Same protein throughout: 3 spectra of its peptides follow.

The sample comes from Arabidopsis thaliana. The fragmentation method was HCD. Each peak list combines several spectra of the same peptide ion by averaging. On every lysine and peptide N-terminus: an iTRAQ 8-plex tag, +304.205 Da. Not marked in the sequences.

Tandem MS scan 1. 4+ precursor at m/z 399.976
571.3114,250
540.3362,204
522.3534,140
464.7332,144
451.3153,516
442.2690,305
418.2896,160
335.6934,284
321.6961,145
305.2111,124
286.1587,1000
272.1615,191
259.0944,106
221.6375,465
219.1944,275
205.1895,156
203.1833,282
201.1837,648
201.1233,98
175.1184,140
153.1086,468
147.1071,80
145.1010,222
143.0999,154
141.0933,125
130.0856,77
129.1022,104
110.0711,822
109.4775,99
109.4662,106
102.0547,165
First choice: HEVEEFAK, 99%
Peak identities: 102.0547 immonium E, 110.0711 immonium H, 221.6375 b1(2+), 259.0944 int. EE, 286.1587 b2(2+), 305.2111 tag ion, 335.6934 b3(2+), 442.2690 b1, 451.3153 y1, 464.7332 b5(2+), 522.3534 y2, 571.3114 b2

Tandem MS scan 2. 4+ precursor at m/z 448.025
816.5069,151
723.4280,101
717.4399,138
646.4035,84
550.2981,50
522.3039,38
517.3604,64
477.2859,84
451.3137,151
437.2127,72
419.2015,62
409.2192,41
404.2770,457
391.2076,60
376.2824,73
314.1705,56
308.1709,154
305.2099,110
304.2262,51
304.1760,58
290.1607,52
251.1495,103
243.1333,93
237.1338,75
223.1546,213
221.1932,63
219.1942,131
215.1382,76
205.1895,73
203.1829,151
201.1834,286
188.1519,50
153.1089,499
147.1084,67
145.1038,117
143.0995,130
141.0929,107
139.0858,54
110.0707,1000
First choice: VLEAVHIASNK, 99%
Peak identities: 110.0707 immonium H, 215.1382 int. LE-28, 223.1546 int. HI-28, 237.1338 int. VH, 243.1333 int. LE, 251.1495 int. HI, 305.2099 tag ion, 308.1709 int. AVH, 314.1705 int. LEA, 376.2824 a1, 404.2770 b1, 409.2192 int. HIAS, 437.2127 int. EAVH, 451.3137 y1, 477.2859 b6(2+), 517.3604 b2, 646.4035 b3, 717.4399 b4, 723.4280 y4, 816.5069 b5

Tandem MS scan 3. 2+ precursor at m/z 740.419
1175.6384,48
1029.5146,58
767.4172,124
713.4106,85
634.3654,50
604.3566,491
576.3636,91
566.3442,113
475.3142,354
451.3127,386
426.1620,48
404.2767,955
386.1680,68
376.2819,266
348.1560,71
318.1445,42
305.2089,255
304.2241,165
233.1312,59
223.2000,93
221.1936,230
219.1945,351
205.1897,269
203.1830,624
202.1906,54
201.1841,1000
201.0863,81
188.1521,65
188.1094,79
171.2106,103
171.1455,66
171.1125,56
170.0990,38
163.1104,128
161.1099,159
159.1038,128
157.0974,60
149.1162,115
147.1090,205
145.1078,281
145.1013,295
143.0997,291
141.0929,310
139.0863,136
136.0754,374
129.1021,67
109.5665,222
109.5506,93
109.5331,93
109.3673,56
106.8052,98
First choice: VAEYFDK, 99%
Peak identities: 136.0754 immonium Y, 305.2089 tag ion, 376.2819 a1, 404.2767 b1, 426.1620 int. YFD, 451.3127 y1, 475.3142 b2, 566.3442 y2, 576.3636 a3, 604.3566 b3, 713.4106 y3, 767.4172 b4, 1029.5146 b6

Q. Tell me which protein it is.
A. Serine hydroxymethyltransferase 1, mitochondrial (SHM1, Q9SZJ5).

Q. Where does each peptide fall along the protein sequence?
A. VLEAVHIASNK (404-414), VAEYFDK (449-455), HEVEEFAK (494-501).

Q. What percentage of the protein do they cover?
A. Of the 517 residues in the protein, the peptides cover 26, or 5%.